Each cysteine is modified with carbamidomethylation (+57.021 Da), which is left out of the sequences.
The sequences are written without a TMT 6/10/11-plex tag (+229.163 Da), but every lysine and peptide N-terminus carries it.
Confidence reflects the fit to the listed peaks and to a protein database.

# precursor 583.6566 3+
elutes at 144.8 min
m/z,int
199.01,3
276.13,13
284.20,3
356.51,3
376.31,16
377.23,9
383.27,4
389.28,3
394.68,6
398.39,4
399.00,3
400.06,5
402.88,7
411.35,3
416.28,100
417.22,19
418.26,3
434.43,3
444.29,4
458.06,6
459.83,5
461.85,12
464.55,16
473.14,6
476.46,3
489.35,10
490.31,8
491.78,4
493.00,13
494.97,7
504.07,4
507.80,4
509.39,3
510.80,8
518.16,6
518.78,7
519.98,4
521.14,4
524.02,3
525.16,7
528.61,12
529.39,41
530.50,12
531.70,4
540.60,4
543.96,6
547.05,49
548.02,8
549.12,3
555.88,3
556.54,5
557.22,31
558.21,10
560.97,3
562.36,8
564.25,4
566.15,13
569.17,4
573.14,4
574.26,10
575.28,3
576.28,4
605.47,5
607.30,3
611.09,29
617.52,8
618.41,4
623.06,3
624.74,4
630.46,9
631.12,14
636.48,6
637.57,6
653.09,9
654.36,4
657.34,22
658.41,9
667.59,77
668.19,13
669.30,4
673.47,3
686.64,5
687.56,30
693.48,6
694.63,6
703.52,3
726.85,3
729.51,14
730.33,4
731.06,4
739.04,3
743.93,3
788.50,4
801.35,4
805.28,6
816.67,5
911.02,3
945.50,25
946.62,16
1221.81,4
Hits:
- WLSISEFQIPGSR	0.98
Modified residues: only the fixed ones; Chemical formula: C78[13C]4H126N19[15N]O22; Precursor error: +1.1 ppm; Intensity explained: 43%; From protein: Membrane protein YdfJ (PAPYR_6054, A0ABQ8UNB8); Protein's organism: Paratrimastix pyriformis
Peak assignments:
y(4) or b(1): 416.28
y(12)(2+) or b(9)(2+): 667.59
b(7)(2+): 547.05
y(5) or b(2): 529.39
y(11)(2+) or b(8)(2+): 611.09
b(6): 945.50
y(6): 657.34
b(6)-18(2+): 464.55
b(6)+i: 946.62
b(4): 729.51
y(6)+i: 658.41
y(9)(2+): 510.80
y(7)(2+): 402.88
b(5): 816.67
b(4)+i: 730.33

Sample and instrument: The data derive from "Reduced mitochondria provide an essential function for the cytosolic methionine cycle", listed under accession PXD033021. The sample under study is from Paratrimastix pyriformis. Experimental condition: material: cells; tmt channels: differential centrifugation subcellular fractions (LOPIT). The peptides come from proteins digested with trypsin. Measured on Orbitrap Fusion (CID). MS2 resolution: low (0.5 m/z tolerance).